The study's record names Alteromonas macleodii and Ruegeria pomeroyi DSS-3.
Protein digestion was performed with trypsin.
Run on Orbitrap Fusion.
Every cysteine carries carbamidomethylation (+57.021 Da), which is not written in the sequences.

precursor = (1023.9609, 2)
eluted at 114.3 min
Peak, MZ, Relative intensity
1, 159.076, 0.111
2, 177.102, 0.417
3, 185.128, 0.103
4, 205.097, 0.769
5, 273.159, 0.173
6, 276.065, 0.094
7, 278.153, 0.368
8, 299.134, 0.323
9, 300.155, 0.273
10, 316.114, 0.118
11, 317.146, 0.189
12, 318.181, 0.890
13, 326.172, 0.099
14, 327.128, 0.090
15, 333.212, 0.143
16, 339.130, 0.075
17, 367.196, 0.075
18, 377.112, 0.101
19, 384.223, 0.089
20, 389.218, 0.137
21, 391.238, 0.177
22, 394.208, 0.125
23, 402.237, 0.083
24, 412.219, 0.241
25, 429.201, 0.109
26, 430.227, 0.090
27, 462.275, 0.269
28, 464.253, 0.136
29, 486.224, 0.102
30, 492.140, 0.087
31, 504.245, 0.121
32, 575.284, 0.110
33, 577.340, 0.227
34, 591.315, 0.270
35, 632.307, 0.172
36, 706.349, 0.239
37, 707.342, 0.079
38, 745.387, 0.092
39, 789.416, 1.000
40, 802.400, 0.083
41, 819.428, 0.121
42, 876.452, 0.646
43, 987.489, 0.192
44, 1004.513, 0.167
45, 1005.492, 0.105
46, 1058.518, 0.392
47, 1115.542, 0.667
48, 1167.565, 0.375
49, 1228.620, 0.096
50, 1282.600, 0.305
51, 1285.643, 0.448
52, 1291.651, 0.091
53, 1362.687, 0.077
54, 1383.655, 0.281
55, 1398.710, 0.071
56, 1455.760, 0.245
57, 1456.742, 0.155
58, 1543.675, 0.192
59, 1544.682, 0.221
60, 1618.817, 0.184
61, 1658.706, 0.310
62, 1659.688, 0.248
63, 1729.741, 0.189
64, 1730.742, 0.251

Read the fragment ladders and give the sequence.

For precursor m/z 1023.9609 and charge 2+: neutral mass 2045.907 Da.

y series, reading in from the C-terminus, initial value water plus a proton (19.018):
y2 278.153: +259.135 = a mass that would fit K + M
y3 391.238: +113.085 = L/I
y4 462.275: +71.037 = A
y5 591.315: +129.040 = E
y6 706.349: +115.034 = D
y7 819.428: +113.079 = L/I
y8 876.452: +57.024 = G
y9 1004.513: +128.061 = Q
y10 1167.565: +163.052 = Y
y11 1282.600: +115.035 = D
y12 1383.655: +101.055 = T
y13 1543.675: +160.020 = C(+57.02)
y14 1658.706: +115.031 = D
y15 1729.741: +71.035 = A
Step from the final y ion to the whole peptide (MH+): 317.17 = a gap, left open

With a proton (1.007) as the starting point, the b ladder from the N-terminus reads:
b2 205.097: +204.090 = a mass that would fit F + G
b3 318.181: +113.084 = L/I
b4 389.218: +71.037 = A
b5 504.245: +115.027 = D

Partial sequence: [204.090 Da]LADCTDYQGLDEAL[259.135 Da]. I and L are not distinguished.

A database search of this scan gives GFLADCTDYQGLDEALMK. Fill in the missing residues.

GF accounts for the 204.090 gap (calc. 204.090).
MK accounts for the 259.135 gap (calc. 259.135).
The whole peptide comes to 2045.907 Da, against 2045.907 measured.

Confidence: 99%
Peaks accounted for:
a2 177.102
int(LA) 185.128
b2 205.097
int(DC) 276.065
y2 278.153
int(LAD) 300.155
int(DEA) 316.114
b3 318.181
int(DCT) 377.112
b4 389.218
y3 391.238
int(LDEA) 429.201
y4 462.275
int(DCTD) 492.140
b5 504.245
y10-H2O++ 575.284
y5 591.315
y6 706.349
y7-NH3 802.400
y7 819.428
y8 876.452
y9-NH3 987.489
y9 1004.513
y10 1167.565
y11 1282.600
y12 1383.655
y13 1543.675
y13 isotope 1544.682
y14 1658.706
y15 1729.741
y15 isotope 1730.742
Probably co-isolated: SAGTIYGLGLGPGDPDLMSVK [z=2] - b2 159.076, b4 317.146, y3 333.212, b5 430.227, y4 464.253, y5 577.340, y7 789.416, y10 1058.518, y11 1115.542, y12 1228.620, y13 1285.643, y15 1455.760, y16 1618.817